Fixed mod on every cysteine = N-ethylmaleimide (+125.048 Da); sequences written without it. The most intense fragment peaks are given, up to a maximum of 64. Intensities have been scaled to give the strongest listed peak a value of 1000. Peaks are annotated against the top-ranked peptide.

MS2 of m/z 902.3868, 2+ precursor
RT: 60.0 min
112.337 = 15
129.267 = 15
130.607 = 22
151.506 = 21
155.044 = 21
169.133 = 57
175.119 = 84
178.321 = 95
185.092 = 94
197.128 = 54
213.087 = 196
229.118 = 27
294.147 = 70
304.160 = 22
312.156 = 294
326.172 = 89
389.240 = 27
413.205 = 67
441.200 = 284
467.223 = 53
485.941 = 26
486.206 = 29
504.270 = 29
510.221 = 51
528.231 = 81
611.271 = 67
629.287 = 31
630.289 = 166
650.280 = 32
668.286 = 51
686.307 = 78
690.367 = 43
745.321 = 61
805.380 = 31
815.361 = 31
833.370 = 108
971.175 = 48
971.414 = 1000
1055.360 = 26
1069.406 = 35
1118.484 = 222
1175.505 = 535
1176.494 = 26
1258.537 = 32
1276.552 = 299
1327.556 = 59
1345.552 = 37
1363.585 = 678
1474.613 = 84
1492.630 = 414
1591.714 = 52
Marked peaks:
  175.119 y1
  304.160 y2
  467.223 y3
  630.289 y4
  745.321 y5
  971.414 y7
  486.206 y7^2
  1118.484 y8
  1175.505 y9
  1276.552 y10
  1363.585 y11
  1492.630 y12
  213.087 b2
  312.156 b3
  441.200 b4
  528.231 b5
  629.287 b6
  686.307 b7
  833.370 b8
  1258.537 y10-18
  1474.613 y12-18
  294.147 b3-18
  510.221 b5-18
  611.271 b6-18
  668.286 b7-18
  815.361 b8-18
  185.092 a2
  413.205 a4
  805.380 a8
  169.133 internal-PV-28
  197.128 internal-PV
  229.118 internal-VE
  326.172 internal-PVE
Best hit: DPVESTGFPEDYYER
Match confidence: 0.99
Mods: none | Chemical formula: C80H110N18O30 | Precursor error: -2.5 ppm | Intensity explained: 90% | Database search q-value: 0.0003 | Protein match: phenylalanine--tRNA ligase (FGENESH: predicted gene_2.491, A0A0K3CE56) | Location: 309-323 | Taxon: Rhodotorula toruloides | Observed mass: 1802.759 Da

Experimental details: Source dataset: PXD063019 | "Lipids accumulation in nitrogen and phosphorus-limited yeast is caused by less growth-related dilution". Species listed for the study: Yarrowia lipolytica and Rhodotorula toruloides. Experimental condition: strain: IFO0880; material: cells; method: label-free data-dependent acquisition, Orbitrap Fusion Lumos. Enzyme used for proteolysis: trypsin. Ion dissociation was performed by HCD.